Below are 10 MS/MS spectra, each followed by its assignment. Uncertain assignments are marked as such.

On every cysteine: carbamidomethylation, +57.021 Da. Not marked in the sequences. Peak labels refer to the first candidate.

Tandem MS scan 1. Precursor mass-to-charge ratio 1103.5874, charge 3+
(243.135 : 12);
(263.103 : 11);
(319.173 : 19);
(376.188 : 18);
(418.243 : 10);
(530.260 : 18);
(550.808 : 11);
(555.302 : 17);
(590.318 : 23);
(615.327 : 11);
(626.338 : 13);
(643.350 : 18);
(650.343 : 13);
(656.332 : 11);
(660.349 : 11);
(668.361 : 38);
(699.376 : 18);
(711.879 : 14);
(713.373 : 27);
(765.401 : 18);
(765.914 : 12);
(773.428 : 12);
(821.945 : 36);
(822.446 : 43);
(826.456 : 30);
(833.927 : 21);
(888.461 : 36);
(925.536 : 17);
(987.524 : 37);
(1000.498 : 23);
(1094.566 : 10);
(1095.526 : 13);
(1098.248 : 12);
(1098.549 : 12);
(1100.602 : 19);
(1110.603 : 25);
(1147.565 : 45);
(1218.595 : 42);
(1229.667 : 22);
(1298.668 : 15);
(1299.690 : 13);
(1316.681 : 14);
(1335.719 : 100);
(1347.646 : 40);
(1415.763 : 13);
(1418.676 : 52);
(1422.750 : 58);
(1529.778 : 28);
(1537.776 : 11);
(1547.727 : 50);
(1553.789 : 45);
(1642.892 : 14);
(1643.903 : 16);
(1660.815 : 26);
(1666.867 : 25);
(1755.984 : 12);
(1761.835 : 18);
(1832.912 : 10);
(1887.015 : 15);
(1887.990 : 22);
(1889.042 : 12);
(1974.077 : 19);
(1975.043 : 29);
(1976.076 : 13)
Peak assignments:
243.135 → int. EL
319.173 → y(3)
376.188 → int. FLD
418.243 → y(4)
550.808 → b(9)++
555.302 → y(5)
615.327 → b(10)++
626.338 → y(6)
650.343 → b(11)-NH3++
660.349 → b(5)
668.361 → y(13)++
699.376 → b(12)-H2O++
711.879 → y(14)++
713.373 → y(7)
765.401 → b(13)++
773.428 → b(6)
821.945 → b(14)++
822.446 → b(14)++ M+1
826.456 → y(8)
833.927 → y(16)++
888.461 → b(7)
925.536 → y(9)
987.524 → b(8)
1100.602 → b(9)
1110.603 → y(11)
1229.667 → b(10)
1316.681 → b(11)
1335.719 → y(13)
1415.763 → b(12)
1422.750 → y(14)
1529.778 → b(13)
1553.789 → y(15)
1642.892 → b(14)
1643.903 → b(14) M+1
1666.867 → y(16)
1755.984 → b(15)
1887.015 → b(16)
1975.043 → y(19)-H2O
1976.076 → y(19)-NH3
First choice: RNELFLDVLESVNLLMSPQGQVLSAHVSGR
Probability: 99%

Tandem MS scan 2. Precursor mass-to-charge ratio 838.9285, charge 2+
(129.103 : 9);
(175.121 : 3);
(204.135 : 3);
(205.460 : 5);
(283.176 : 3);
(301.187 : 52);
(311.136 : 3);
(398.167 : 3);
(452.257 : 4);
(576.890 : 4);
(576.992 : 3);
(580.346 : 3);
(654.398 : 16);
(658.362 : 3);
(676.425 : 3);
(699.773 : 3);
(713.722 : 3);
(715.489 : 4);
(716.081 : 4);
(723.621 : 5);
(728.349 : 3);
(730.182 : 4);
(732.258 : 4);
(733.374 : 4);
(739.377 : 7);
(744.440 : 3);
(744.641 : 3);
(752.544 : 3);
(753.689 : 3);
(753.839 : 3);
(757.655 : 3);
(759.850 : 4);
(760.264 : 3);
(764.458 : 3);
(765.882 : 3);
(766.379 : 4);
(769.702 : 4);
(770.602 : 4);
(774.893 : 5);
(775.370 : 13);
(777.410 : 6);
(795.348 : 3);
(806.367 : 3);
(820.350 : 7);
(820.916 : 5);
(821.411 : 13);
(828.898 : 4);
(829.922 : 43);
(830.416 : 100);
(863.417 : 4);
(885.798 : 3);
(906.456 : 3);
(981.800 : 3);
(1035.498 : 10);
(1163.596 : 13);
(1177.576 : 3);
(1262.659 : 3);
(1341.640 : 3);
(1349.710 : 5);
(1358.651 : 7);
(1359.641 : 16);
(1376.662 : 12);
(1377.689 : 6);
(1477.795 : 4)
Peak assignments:
129.103 → y(1)-H2O
204.135 → y(2)
283.176 → y(3)-H2O
301.187 → y(3)
311.136 → b(4)-NH3
398.167 → b(5)-NH3
728.349 → b(15)-H2O++
739.377 → y(15)++
765.882 → b(16)++
766.379 → y(16)-NH3++
774.893 → y(16)++
777.410 → y(8)
829.922 → p-H2O++
830.416 → p-NH3++
906.456 → y(9)
1035.498 → y(10)
1163.596 → y(11)
1262.659 → y(12)
1349.710 → y(13)
1358.651 → b(14)-H2O
1359.641 → b(14)-NH3
1376.662 → b(14)
First choice: QAGASVKEESSSSKPGK
Probability: 99%

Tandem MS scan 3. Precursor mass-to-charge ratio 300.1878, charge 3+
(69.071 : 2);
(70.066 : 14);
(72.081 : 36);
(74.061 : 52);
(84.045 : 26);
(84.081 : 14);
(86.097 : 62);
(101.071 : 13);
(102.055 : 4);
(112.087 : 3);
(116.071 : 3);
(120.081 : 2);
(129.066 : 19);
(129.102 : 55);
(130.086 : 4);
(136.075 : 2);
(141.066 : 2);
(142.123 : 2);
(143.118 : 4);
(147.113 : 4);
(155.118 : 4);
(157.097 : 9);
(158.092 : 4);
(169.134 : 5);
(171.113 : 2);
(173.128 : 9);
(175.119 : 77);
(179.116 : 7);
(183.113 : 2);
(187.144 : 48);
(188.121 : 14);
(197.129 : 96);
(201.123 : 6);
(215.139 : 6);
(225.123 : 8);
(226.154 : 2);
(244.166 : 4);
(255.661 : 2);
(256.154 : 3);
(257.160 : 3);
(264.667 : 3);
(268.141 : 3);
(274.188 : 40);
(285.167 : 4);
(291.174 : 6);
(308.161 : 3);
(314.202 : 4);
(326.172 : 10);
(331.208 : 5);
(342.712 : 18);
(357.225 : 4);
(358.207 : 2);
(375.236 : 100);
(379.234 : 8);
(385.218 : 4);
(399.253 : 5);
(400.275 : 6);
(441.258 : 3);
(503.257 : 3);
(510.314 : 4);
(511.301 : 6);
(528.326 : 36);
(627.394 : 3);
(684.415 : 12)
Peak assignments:
70.066 → imm P
72.081 → imm V
74.061 → y(1)++
84.045 → imm Q-NH3
84.081 → imm K-NH3
86.097 → imm L/I
101.071 → imm Q
112.087 → imm R-NH3
129.102 → y(1)-H2O
130.086 → y(1)-NH3
143.118 → int. LG-CO
147.113 → y(1)
157.097 → int. GV
171.113 → int. LG
187.144 → a(2)
197.129 → b(2)-H2O
215.139 → b(2)
226.154 → y(2)-H2O
244.166 → y(2)
256.154 → y(4)-NH3++
264.667 → y(4)++
285.167 → int. QR
314.202 → y(5)++
342.712 → y(6)++
399.253 → y(7)++
441.258 → int. GVQR
510.314 → y(4)-H2O
511.301 → y(4)-NH3
528.326 → y(4)
627.394 → y(5)
684.415 → y(6)
First choice: TLGVQRPK
Probability: 99%

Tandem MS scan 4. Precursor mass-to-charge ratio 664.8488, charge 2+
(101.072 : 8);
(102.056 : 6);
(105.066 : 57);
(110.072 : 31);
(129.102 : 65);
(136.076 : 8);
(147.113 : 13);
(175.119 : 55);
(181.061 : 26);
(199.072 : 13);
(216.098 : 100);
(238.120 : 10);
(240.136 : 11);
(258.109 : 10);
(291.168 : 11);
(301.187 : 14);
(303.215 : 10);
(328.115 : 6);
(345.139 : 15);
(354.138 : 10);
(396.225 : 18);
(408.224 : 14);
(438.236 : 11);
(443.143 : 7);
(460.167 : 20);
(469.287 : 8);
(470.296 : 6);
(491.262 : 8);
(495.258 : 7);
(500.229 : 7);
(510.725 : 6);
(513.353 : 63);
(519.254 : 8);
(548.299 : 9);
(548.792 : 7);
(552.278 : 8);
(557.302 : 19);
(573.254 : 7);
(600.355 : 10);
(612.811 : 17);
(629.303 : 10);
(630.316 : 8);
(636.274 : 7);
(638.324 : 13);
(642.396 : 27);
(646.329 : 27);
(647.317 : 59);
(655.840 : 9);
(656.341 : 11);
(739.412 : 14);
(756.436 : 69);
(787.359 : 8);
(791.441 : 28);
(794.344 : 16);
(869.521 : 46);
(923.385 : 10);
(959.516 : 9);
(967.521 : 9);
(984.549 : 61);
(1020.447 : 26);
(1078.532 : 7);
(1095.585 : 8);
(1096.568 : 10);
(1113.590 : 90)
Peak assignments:
101.072 → imm Q
102.056 → imm E
175.119 → y(1)
199.072 → b(2)-NH3
216.098 → b(2)
258.109 → int. QE
303.215 → y(2)
328.115 → b(3)-NH3
345.139 → b(3)
443.143 → b(4)-NH3
460.167 → b(4)
513.353 → y(4)
548.299 → y(9)-H2O++
548.792 → y(9)-NH3++
557.302 → y(9)++
573.254 → b(5)
612.811 → y(10)-NH3++
642.396 → y(5)
655.840 → p-H2O++
656.341 → p-H2O++ M+1
739.412 → y(6)-NH3
756.436 → y(6)
869.521 → y(7)
967.521 → y(8)-NH3
984.549 → y(8)
1095.585 → y(9)-H2O
1096.568 → y(9)-NH3
1113.590 → y(9)
First choice: SQEDLNEPIKR
Probability: 99%

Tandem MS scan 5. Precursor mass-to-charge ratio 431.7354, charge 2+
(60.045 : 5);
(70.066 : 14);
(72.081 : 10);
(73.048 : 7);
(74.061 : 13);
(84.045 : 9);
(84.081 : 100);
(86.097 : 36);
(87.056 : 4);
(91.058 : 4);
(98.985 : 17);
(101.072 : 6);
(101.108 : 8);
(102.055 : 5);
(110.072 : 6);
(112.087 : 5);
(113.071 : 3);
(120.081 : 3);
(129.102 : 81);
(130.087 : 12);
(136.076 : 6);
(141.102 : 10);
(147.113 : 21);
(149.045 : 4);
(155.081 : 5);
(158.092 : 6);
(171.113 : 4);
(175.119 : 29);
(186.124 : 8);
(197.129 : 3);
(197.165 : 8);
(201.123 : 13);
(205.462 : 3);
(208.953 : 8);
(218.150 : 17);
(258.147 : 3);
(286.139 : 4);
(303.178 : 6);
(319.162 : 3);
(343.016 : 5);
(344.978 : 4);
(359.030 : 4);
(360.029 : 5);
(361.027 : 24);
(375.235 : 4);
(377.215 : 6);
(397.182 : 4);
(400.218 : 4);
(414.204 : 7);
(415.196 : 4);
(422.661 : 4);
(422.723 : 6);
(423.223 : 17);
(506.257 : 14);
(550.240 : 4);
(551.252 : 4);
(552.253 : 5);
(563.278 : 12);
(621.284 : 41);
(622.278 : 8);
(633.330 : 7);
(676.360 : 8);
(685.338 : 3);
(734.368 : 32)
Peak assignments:
74.061 → imm T
84.045 → imm E-H2O
84.081 → imm K-NH3
86.097 → imm L/I
101.108 → a(1)
102.055 → imm E
112.087 → imm R-NH3
158.092 → y(1)-NH3
175.119 → y(1)
377.215 → y(3)
423.223 → p-NH3++
506.257 → y(4)
621.284 → y(5)
734.368 → y(6)
First choice: KLDETTR
Probability: 99%

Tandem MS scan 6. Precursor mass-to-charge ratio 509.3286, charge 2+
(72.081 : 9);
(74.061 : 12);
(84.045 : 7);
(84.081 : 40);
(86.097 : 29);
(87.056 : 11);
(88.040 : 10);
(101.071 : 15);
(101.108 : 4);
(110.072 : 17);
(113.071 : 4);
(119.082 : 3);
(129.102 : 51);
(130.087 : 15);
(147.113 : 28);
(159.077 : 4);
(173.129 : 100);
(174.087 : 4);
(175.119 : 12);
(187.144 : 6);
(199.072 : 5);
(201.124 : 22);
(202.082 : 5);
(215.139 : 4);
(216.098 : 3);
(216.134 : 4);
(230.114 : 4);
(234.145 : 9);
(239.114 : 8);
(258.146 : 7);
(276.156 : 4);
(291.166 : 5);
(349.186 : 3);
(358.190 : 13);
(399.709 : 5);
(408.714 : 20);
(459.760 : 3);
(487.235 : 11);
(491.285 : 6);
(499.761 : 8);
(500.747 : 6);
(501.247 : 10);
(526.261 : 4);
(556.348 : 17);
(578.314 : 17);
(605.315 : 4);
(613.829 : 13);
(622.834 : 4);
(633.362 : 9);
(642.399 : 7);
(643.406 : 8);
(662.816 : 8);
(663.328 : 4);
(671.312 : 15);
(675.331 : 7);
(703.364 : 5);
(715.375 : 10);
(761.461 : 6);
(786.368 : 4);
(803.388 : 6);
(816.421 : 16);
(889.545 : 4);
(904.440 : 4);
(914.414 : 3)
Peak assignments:
84.045 → imm E-H2O
84.081 → imm K-NH3
86.097 → imm L/I
101.108 → a(1)
129.102 → y(1)-H2O
130.087 → y(1)-NH3
147.113 → y(1)
258.146 → y(2)-H2O
276.156 → y(2)
633.362 → y(5)
761.461 → y(6)
889.545 → y(7)
First choice: KKKPFIEK
Probability: 90%

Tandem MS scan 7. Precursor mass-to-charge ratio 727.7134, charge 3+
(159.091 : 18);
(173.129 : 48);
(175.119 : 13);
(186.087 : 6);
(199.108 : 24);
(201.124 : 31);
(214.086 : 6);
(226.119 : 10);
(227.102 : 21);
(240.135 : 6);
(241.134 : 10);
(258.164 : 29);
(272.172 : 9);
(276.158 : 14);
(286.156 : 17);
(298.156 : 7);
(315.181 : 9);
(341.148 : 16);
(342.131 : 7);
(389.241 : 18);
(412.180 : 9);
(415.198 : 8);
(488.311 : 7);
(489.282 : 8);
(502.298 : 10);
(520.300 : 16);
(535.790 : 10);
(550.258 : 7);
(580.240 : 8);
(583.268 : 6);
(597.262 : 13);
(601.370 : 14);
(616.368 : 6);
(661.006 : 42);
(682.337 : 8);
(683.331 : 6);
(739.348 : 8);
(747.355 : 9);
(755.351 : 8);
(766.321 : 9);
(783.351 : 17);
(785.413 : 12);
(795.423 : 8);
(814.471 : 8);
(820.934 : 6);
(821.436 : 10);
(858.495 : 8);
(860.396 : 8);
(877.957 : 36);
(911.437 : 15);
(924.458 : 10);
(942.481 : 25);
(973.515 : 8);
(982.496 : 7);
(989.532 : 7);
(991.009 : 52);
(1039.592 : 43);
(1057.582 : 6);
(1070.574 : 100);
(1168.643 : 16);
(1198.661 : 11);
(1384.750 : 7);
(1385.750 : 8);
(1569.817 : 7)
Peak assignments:
159.091 → imm W
173.129 → a(2)
186.087 → int. NA
199.108 → int. TP
201.124 → b(2)
227.102 → int. PE
276.158 → y(2)
315.181 → int. WK
341.148 → int. PEN
342.131 → int. PDE
389.241 → y(3)
412.180 → int. PENA
488.311 → y(4)
535.790 → y(9)++
597.262 → int. PENAGQ
616.368 → y(5)
661.006 → y(17)+++
682.337 → int. PDELQV
785.413 → y(13)++
820.934 → y(14)++
821.436 → y(14)++ M+1
858.495 → y(7)
877.957 → y(15)++
942.481 → y(16)++
973.515 → y(8)
982.496 → y(17)-NH3++
991.009 → y(17)++
1070.574 → y(9)
1198.661 → y(10)
1384.750 → y(11)
1385.750 → y(11) M+1
1569.817 → y(13)
First choice: VTPENAGQWKPDELQVLEK
Probability: 99%

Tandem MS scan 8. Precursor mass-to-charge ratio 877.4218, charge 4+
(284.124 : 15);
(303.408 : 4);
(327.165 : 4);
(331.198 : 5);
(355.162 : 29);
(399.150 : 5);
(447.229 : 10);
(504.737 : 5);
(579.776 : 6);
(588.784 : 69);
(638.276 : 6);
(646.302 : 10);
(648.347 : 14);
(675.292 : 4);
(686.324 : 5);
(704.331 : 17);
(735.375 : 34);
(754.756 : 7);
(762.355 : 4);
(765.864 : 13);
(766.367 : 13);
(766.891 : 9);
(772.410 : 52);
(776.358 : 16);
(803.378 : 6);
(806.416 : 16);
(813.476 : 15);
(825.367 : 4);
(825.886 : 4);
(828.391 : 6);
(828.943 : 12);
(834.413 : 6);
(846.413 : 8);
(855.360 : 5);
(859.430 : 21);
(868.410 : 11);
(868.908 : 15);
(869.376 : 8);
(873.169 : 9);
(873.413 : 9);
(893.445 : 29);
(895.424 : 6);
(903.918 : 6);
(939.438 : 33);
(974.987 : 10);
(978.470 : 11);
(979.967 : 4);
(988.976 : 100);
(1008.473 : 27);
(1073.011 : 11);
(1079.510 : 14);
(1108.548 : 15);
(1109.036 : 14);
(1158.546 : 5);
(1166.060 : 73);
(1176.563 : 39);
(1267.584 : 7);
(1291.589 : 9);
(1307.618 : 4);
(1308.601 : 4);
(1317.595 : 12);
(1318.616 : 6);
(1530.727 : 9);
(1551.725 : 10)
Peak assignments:
284.124 → int. ADP
327.165 → int. PSAA
355.162 → int. PAAD
399.150 → int. DPAD
447.229 → y(9)++
504.737 → y(10)++
579.776 → y(12)-H2O++
588.784 → y(12)++
646.302 → y(13)++
648.347 → y(6)
686.324 → b(8)-H2O
704.331 → b(8)
735.375 → y(7)
765.864 → y(16)++
766.367 → y(16)++ M+1
776.358 → b(17)++
806.416 → y(8)
868.410 → b(19)++
868.908 → b(19)++ M+1
873.169 → p-NH3++++
873.413 → p-NH3++++ M+1
893.445 → y(9)
895.424 → b(20)-NH3++
903.918 → b(20)++
939.438 → b(21)++
978.470 → y(21)++
979.967 → b(22)-H2O++
988.976 → b(22)++
1008.473 → y(10)
1073.011 → b(24)++
1079.510 → y(11)
1108.548 → b(25)++
1158.546 → y(12)-H2O
1166.060 → b(26)++
1176.563 → y(12)
1291.589 → y(13)
1307.618 → b(29)++
1317.595 → b(15)
1530.727 → y(16)
1551.725 → b(17)
First choice: RAGSSASSPPSASSSPHPSAAVPAADPADSASGSSNKR
Probability: 90%

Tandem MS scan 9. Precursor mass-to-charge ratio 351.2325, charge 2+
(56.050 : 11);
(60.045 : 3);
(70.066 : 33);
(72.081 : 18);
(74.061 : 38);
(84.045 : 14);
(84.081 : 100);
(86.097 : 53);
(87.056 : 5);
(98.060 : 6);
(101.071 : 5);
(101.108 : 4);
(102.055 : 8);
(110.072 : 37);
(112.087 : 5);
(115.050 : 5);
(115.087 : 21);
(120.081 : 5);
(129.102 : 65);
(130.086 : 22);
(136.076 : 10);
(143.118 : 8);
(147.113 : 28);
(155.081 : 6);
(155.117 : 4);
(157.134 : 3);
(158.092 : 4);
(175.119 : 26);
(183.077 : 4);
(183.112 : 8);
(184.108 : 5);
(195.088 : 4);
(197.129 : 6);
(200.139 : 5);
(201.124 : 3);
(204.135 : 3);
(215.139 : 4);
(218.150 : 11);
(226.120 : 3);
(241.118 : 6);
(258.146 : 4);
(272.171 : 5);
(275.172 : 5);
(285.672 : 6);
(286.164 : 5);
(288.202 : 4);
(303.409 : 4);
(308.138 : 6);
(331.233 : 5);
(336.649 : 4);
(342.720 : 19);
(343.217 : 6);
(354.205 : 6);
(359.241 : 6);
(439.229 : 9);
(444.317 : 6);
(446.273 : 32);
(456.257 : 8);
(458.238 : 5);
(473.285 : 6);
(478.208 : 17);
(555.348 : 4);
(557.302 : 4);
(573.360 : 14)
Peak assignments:
60.045 → a(1)
84.081 → imm K-NH3
86.097 → imm L/I
101.108 → imm K
129.102 → y(1)-H2O
130.086 → y(1)-NH3
147.113 → y(1)
183.112 → b(2)-H2O
201.124 → b(2)
258.146 → b(3)
331.233 → y(3)
342.720 → p-NH3++
444.317 → y(4)
555.348 → b(6)
First choice: SLGLAIK
Probability: 80%
Could also be: anything else - 20%

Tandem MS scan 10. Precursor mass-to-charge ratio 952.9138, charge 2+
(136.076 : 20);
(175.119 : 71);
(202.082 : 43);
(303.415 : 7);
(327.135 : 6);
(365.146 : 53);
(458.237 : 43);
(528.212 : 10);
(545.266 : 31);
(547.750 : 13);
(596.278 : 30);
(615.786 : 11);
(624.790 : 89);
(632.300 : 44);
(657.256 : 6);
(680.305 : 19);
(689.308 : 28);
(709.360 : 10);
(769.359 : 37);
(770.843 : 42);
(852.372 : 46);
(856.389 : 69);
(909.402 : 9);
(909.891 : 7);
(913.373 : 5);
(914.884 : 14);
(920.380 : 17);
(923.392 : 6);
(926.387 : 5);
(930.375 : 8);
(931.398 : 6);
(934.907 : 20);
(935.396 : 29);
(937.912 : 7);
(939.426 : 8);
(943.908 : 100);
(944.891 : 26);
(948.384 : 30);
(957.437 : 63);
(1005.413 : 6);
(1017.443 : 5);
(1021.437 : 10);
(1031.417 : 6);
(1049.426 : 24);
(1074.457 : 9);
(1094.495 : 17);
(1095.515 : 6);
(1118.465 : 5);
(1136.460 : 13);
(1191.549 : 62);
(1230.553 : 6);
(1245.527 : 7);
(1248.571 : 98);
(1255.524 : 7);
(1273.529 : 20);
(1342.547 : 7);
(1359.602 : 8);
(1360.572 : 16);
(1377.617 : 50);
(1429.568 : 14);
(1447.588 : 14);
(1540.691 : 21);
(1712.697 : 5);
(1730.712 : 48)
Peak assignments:
136.076 → imm Y
175.119 → y(1)
202.082 → b(2)
327.135 → int. YY
365.146 → b(3)
458.237 → y(4)
528.212 → b(4)
545.266 → y(5)
547.750 → y(10)++
596.278 → y(11)++
615.786 → y(12)-H2O++
624.790 → y(12)++
632.300 → y(6)
657.256 → b(5)
680.305 → y(13)-H2O++
689.308 → y(13)++
769.359 → y(7)
770.843 → y(14)++
852.372 → y(15)++
856.389 → y(8)
909.402 → y(16)++
930.375 → b(8)-H2O
939.426 → y(9)-H2O
943.908 → p-H2O++
948.384 → b(8)
957.437 → y(9)
1021.437 → a(9)
1031.417 → b(9)-H2O
1049.426 → b(9)
1094.495 → y(10)
1118.465 → b(10)-H2O
1136.460 → b(10)
1191.549 → y(11)
1230.553 → y(12)-H2O
1245.527 → a(11)
1248.571 → y(12)
1255.524 → b(11)-H2O
1273.529 → b(11)
1342.547 → b(12)-H2O
1359.602 → y(13)-H2O
1360.572 → b(12)
1377.617 → y(13)
1429.568 → b(13)-H2O
1447.588 → b(13)
1540.691 → y(14)
1712.697 → b(16)-H2O
1730.712 → b(16)
First choice: SNYYEGPHTSHSSPADR
Probability: 99%

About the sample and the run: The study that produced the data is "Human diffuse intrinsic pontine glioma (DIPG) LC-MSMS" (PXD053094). In terms of species, the sample is from Homo sapiens. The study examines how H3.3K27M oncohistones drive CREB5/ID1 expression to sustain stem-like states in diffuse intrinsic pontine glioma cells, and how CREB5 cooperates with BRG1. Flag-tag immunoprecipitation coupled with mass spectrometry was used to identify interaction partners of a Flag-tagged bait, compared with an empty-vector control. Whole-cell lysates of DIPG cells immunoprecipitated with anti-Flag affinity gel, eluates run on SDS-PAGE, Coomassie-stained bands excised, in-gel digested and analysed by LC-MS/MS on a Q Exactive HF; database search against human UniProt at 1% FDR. Experimental condition: material: anti-Flag immunoprecipitate from whole-cell lysate; extract: Flag affinity pull-down, SDS-PAGE gel bands. enzyme=trypsin. The measurements used Q Exactive HF as the mass spectrometer and HCD for fragmentation.